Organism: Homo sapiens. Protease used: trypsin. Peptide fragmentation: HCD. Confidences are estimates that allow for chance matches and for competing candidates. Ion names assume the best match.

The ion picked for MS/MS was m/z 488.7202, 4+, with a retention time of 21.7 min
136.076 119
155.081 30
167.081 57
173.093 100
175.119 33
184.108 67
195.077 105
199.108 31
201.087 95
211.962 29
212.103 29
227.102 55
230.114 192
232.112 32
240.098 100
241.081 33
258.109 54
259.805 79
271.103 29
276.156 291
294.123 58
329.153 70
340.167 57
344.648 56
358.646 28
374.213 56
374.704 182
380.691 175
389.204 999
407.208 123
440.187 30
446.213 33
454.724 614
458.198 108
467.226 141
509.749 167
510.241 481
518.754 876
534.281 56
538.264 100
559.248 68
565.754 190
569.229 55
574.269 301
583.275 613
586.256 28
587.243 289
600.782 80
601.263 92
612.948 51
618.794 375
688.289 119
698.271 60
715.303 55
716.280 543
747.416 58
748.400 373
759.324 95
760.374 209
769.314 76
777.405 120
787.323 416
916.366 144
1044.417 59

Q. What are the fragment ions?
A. {"175.119": "y1 +R", "276.156": "y4++ +YRG", "777.405": "y6 +PE", "389.204": "y6++", "259.805": "y6+++", "454.724": "y7++ +M", "518.754": "y8++ +Q", "583.275": "y9++ +E", "618.794": "y10++ +A", "612.948": "y15+++", "458.198": "b4", "587.243": "b5 +Q(deam)", "294.123": "b5++", "716.280": "b6 +E", "358.646": "b6++", "787.323": "b7 +A", "916.366": "b8 +E", "1044.417": "b9 +Q", "534.281": "y4-NH3", "760.374": "y6-NH3", "380.691": "y6-NH3++", "446.213": "y7-NH3++", "509.749": "y8-H2O++", "510.241": "y8-NH3++", "574.269": "y9-H2O++", "440.187": "b4-H2O", "569.229": "b5-H2O", "698.271": "b6-H2O", "769.314": "b7-H2O", "559.248": "a5", "688.289": "a6", "759.324": "a7", "173.093": "int EA-CO", "199.108": "int PE-CO", "201.087": "int EA", "227.102": "int PE", "230.114": "int EQ-CO", "240.098": "int EQ-H2O", "258.109": "int EQ", "136.076": "Imm-Y"}

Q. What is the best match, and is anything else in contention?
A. DGREQ(deam)EAEQMPEYRGR
Match confidence: very strong

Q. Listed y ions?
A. y1, y4, y6, y7, y8, y9, y10 and y15.

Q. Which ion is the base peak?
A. That's y6++ at m/z 389.204, in other words the last 6 residues (PEYRGR), charge 2+.